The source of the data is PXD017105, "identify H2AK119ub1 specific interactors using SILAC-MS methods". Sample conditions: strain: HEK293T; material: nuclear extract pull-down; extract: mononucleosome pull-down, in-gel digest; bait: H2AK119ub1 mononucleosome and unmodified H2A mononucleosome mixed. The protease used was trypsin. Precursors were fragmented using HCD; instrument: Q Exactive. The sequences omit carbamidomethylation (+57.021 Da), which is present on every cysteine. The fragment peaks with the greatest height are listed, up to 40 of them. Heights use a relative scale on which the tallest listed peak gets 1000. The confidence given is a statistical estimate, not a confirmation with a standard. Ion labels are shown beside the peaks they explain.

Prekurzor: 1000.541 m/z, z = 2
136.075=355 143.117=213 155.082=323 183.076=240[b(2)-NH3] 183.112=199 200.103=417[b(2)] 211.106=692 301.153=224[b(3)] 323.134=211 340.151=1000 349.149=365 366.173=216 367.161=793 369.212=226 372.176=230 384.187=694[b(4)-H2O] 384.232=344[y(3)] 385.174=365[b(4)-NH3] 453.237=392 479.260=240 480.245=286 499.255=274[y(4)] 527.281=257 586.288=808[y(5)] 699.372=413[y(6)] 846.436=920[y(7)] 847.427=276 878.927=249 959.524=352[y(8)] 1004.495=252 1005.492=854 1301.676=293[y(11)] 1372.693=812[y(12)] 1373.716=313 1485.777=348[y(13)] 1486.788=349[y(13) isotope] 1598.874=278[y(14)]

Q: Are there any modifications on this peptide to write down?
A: Modified: yes (a heavy SILAC label on K18).

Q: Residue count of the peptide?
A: Length: 18 residues.

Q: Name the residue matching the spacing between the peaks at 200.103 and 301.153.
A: Subtraction gives 101.050, which matches the residue mass of threonine (T) (101.048).

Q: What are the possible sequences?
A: QATTIIADNIIFLSDQTK[Label:13C(6)15N(2)] (99%)